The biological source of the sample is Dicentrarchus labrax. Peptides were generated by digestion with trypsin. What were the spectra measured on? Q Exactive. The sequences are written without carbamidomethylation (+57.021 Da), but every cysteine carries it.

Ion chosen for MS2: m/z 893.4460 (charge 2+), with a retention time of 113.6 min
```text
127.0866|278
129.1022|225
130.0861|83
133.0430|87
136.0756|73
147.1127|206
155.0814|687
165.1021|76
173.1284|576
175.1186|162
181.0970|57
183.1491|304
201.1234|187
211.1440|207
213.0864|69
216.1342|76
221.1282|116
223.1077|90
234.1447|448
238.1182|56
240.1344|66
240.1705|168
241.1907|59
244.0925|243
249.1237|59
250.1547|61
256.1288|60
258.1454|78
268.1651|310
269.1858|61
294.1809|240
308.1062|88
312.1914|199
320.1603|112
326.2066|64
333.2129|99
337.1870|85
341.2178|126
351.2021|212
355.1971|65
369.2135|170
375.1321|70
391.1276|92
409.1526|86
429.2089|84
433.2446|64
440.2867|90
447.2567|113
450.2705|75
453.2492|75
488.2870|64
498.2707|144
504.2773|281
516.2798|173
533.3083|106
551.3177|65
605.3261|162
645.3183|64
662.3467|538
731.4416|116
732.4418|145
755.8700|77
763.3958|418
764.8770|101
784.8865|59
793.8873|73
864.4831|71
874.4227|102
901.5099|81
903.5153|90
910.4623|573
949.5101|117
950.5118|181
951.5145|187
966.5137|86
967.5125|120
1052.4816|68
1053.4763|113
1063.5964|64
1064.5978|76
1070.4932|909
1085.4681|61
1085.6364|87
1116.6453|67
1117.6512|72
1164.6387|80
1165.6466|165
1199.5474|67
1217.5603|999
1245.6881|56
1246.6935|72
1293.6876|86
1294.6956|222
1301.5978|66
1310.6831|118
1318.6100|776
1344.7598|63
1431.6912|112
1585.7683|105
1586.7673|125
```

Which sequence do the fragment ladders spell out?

The 2+ precursor ion, m/z 893.4460, has neutral mass 1784.877 Da.

y series, read from the C-terminus, beginning at water plus a proton (19.018):
y1 147.1127: +128.0949 = K
y2 234.1447: +87.0320 = S
y3 333.2129: +99.0682 = V
y4 447.2567: +114.0438 = N
y5 504.2773: +57.0206 = G
y6 605.3261: +101.0488 = T
y7 662.3467: +57.0206 = G
y8 763.3958: +101.0491 = T
y9 910.4623: +147.0665 = F
y10 1070.4932: +160.0309 = C(+57.02)
y11 1217.5603: +147.0671 = F
y12 1318.6100: +101.0497 = T
y13 1431.6912: +113.0812 = L/I
y15 1585.7683: +154.0771 = a gap consistent with G + P
Gap from the last y ion to MH+: 200.12 = a gap consistent with L/I + S, or T + V

We read the b series from the N-terminus, starting from a proton (1.007):
b2 201.1234: +200.1161 = a gap consistent with L/I + S, or T + V
b3 258.1454: +57.0220 = G
b4 355.1971: +97.0517 = P

So far the sequence reads (200.1161 Da)GPLTFCFTGTGNVSK, with masses in place of the unread parts. Any L could be I.

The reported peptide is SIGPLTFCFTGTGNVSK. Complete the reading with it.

- SI: calculated 200.116, observed 200.1161
Total: 1784.877 Da calculated, 1784.877 Da from the precursor.

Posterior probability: 99%
Assignments: 127.09 is int(GP-CO), 129.10 is y1-H2O, 130.09 is y1-NH3, 133.04 is Imm-C(cam), 147.11 is y1, 155.08 is int(GP), 173.13 is a2, 183.15 is int(PL-CO), 201.12 is b2, 211.14 is int(PL), 216.13 is y2-H2O, 221.13 is int(TF-CO), 234.14 is y2, 240.13 is b3-H2O, 249.12 is int(TF), 258.15 is b3, 268.17 is int(IGP), 294.18 is int(PLT-H2O), 308.11 is int(FC), 312.19 is int(PLT), 333.21 is y3, 337.19 is b4-H2O, 355.20 is b4, 369.21 is int(GPLT), 409.15 is int(TFC), 447.26 is y4, 450.27 is b5-H2O, 504.28 is y5, 551.32 is b6-H2O, 605.33 is y6, 645.32 is y7-NH3, 662.35 is y7, 755.87 is y14-H2O++, 763.40 is y8, 764.88 is y14++, 910.46 is y9, 1052.48 is y10-H2O, 1053.48 is y10-NH3, 1070.49 is y10, 1199.55 is y11-H2O, 1217.56 is y11, 1318.61 is y12, 1431.69 is y13, 1585.77 is y15, 1586.77 is y15 iso1